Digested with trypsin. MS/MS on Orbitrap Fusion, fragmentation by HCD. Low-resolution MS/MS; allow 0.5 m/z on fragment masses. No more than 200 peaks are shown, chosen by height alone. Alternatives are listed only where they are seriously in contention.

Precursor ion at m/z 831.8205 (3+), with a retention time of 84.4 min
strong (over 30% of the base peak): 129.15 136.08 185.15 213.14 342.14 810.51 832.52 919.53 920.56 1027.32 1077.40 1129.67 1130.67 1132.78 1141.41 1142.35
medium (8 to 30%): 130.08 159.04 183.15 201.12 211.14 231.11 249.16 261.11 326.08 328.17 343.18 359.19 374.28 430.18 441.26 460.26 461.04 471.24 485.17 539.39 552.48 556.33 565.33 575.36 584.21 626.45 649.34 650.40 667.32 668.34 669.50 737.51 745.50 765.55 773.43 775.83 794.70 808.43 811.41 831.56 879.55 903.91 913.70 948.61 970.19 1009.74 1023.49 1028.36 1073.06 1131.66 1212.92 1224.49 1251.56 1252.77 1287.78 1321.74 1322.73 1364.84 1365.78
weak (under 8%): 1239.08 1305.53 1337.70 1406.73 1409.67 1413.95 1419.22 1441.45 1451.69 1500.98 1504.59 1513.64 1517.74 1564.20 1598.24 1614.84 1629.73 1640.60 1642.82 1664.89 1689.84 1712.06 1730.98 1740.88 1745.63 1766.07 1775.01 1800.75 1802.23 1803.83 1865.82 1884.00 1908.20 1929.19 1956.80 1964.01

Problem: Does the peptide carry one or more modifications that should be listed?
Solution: No modification to report.

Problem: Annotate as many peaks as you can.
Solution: 183.15 is y3++, 919.53 is y8, 460.26 is y8++, 1129.67 is y10, 1712.06 is y15, 913.70 is y16++, 970.19 is y17++, 1027.32 is y18++, 1141.41 is y20++, 213.14 is b2, 342.14 is b3, 441.26 is b4, 668.34 is b6, 1009.74 is b9, 1251.56 is b11, 626.45 is b11++, 1364.84 is b12, 129.15 is y1-H2O, 201.12 is y2-NH3, 765.55 is b7-NH3, 879.55 is b8-NH3, 185.15 is a2, 920.56 is y8 iso1, 1130.67 is y10 iso1, 1365.78 is b12 iso1

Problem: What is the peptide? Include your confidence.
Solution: LVEVNLNNIKNIPIPTLKDFAK
ID confidence: near certain, 99%

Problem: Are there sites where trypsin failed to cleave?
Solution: Missed cleavage count: 2; located after K10 and K18.